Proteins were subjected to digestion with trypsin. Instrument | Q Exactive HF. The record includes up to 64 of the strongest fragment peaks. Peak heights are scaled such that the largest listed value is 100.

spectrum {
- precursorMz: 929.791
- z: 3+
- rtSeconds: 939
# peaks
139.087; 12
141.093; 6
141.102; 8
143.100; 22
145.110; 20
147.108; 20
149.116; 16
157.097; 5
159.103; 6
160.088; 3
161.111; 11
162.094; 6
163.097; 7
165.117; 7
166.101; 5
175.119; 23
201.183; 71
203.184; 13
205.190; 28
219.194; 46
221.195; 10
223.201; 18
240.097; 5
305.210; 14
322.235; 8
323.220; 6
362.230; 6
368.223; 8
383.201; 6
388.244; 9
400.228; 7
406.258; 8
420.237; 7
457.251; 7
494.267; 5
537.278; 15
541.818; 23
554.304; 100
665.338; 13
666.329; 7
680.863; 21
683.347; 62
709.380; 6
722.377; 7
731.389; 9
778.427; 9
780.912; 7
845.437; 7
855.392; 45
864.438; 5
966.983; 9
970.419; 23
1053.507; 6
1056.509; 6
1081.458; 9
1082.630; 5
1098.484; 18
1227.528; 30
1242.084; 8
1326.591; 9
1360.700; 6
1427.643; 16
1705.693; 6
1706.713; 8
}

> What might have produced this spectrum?
[iTRAQ8plex]-TK[iTRAQ8plex]EDYDTVEQDGDEPGPQR
Confidence in the match: 0.99
Other candidates: none found

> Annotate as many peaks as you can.
175.119 [y1]; 305.210 [cleaved tag]; 383.201 [y3-17]; 400.228 [y3]; 406.258 [b1]; 457.251 [y4]; 537.278 [y5-17]; 541.818 [b4^2+]; 554.304 [y5]; 665.338 [y6-18]; 666.329 [y6-17]; 680.863 [b6^2+]; 683.347 [y6]; 722.377 [b7-18^2+]; 731.389 [b7^2+]; 780.912 [b8^2+]; 845.437 [b9^2+]; 855.392 [y8]; 966.983 [b11^2+]; 970.419 [y9]; 1081.458 [y10-17]; 1082.630 [b4]; 1098.484 [y10]; 1227.528 [y11]; 1326.591 [y12]; 1360.700 [b6]; 1427.643 [y13]

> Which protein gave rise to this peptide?
RNA-binding protein 8A (A0A3Q1FLJ7), residues 50 to 68.

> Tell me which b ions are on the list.
b1, b4, b6, b7, b8, b9 and b11.